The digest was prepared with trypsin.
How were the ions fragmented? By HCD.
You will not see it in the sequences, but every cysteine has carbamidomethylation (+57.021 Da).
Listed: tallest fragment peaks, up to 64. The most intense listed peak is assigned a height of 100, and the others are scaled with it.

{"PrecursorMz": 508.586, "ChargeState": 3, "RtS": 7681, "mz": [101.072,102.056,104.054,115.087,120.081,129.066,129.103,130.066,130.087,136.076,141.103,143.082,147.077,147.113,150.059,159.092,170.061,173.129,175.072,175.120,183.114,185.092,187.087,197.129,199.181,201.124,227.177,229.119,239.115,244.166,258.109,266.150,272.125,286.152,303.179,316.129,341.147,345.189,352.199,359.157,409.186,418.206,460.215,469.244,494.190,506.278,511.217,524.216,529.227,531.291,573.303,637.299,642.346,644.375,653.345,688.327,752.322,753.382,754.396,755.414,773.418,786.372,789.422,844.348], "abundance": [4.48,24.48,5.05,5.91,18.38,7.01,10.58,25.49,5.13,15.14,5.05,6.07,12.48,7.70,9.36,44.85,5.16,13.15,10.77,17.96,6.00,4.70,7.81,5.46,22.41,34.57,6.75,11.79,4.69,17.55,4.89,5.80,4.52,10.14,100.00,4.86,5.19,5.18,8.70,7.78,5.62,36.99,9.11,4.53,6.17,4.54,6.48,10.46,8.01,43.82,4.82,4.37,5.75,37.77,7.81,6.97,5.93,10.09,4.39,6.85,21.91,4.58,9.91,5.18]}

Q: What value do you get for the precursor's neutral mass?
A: 1522.736 Da, obtained as 3 × (m/z − 1.00728).

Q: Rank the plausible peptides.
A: SSTTSTWELLDQR - 0.99

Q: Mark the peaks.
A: y1 = 175.120, y2 = 303.179, y3 = 418.206, y4 = 531.291, y4 2+ = 266.150, y5 = 644.375, y6 = 773.418, b2 = 175.072, y2-NH3 = 286.152, y6-H2O = 755.414, b3-H2O = 258.109, b4-H2O = 359.157, a2 = 147.077, int. LL-CO = 199.181, int. LD-CO = 201.124, int. LL = 227.177, int. LD = 229.119, int. WE = 316.129, imm. Q = 101.072, imm. E = 102.056, imm. W = 159.092

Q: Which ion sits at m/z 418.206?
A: The ion y3 gives the peak at m/z 418.206; it corresponds to the last 3 residues (DQR), charge 1+.

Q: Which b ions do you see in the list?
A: b2.